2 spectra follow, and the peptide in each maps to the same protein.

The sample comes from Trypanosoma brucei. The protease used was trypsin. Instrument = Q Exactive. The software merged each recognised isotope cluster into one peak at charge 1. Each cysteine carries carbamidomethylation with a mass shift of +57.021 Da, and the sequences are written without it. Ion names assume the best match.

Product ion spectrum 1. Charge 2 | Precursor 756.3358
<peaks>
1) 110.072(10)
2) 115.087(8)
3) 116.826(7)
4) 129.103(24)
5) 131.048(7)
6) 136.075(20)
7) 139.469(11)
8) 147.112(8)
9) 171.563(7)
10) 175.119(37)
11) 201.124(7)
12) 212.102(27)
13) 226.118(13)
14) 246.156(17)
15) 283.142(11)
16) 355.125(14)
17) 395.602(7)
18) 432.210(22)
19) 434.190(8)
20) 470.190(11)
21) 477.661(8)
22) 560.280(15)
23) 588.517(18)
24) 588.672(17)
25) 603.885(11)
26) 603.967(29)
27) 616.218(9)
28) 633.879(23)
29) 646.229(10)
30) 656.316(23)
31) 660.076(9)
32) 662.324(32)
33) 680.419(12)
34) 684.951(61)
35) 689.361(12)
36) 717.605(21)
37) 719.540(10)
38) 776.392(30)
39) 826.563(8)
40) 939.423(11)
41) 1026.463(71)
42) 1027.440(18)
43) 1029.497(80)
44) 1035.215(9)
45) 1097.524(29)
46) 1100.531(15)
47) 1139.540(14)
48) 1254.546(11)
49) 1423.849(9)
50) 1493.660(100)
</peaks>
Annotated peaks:
175.12  y1 +R
246.16  y2 +A
689.36  y7
776.39  y8 +S
939.42  y9 +M(diox)
1026.46  y10 +S
1139.54  y11 +I
355.13  b3-H2O
First choice: QEDISM(diox)SGASVEAR
P(correct): 90%
Alternatives: none found

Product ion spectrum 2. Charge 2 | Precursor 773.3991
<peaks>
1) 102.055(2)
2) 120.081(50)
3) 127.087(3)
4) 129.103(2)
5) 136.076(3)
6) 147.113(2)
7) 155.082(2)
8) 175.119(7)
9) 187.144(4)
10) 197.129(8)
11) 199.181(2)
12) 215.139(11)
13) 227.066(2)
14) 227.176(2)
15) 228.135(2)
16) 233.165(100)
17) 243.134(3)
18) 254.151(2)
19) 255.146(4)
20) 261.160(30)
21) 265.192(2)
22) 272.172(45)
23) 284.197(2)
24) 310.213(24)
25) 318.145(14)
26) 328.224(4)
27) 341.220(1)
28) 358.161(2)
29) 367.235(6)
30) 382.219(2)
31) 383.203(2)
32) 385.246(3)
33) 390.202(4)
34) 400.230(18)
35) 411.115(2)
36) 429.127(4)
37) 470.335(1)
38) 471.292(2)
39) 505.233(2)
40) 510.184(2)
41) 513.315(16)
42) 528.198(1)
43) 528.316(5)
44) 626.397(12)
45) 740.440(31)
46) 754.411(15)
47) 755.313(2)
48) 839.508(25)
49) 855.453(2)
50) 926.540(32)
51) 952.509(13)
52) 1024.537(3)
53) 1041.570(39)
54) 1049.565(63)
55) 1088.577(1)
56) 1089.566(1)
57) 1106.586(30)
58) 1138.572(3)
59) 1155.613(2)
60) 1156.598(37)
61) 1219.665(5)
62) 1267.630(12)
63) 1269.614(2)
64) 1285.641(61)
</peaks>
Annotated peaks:
175.12  y1 +R
272.17  y2 +P
400.23  y3 +Q
513.32  y4 +L
626.40  y5 +L
740.44  y6 +N
839.51  y7 +V
926.54  y8 +S
1041.57  y9 +N(deam)
1156.60  y10 +D
1285.64  y11 +E
261.16  b2 +FI
390.20  b3 +E
505.23  b4 +D
255.15  y2-NH3
382.22  y3-H2O
383.20  y3-NH3
1024.54  y9-NH3
1267.63  y11-H2O
233.17  a2
199.18  int LL-CO
215.14  int IE-CO
227.18  int LL
228.14  int NL
243.13  int IE
341.22  int NLL
358.16  int IED
102.06  imm(E)
120.08  imm(F)
First choice: FIEDN(deam)SVNLLQPR
P(correct): 99%
Alternatives: none found

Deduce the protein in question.
3-methylcrotonyl-CoA carboxylase, putative (Tb08.10K10.840, Q57YQ4).

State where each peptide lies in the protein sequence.
QEDISMSGASVEAR (341-354), FIEDNSVNLLQPR (461-473).

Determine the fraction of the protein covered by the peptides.
They account for 27 of the protein's 678 residues (4%).